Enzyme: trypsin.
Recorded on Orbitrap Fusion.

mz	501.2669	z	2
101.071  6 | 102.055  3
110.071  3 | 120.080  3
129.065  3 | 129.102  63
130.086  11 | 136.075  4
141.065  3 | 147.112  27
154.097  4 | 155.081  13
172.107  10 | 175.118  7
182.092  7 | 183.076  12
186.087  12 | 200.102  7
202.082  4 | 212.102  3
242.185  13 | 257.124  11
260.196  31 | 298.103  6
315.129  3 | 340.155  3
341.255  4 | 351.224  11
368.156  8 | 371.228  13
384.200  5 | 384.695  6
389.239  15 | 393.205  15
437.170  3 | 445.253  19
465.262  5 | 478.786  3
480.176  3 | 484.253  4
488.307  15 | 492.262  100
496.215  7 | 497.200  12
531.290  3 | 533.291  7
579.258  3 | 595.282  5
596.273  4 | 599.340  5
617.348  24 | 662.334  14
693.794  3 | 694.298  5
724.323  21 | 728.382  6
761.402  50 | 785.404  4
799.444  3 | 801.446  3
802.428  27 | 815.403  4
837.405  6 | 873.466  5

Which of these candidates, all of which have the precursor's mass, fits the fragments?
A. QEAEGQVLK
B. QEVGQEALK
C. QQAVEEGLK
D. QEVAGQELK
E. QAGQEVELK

QAGQEVELK (E). How many b and y ions match? 3 for A, 3 for B, 4 for C, 4 for D and 9 for E.

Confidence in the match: confident
Annotation: a1 101.071, imm E 102.055, int. AG 129.065, y1-H2O 129.102, y1-NH3 130.086, y1 147.112, a2 172.107, b2-H2O 182.092, b2-NH3 183.076, int. GQ 186.087, b2 200.102, y2-H2O 242.185, b3 257.124, y2 260.196, int. GQE 315.129, b4-NH3 368.156, y3-H2O 371.228, y3 389.239, y7-NH3^2+ 393.205, y4 488.307, parent-H2O^2+ 492.262, b5-H2O 496.215, b5-NH3 497.200, b6-H2O 595.282, y5-H2O 599.340, y5 617.348, b7-H2O 724.323, y6-NH3 728.382, y7-NH3 785.404, y7 802.428, b8-H2O 837.405, y8 873.466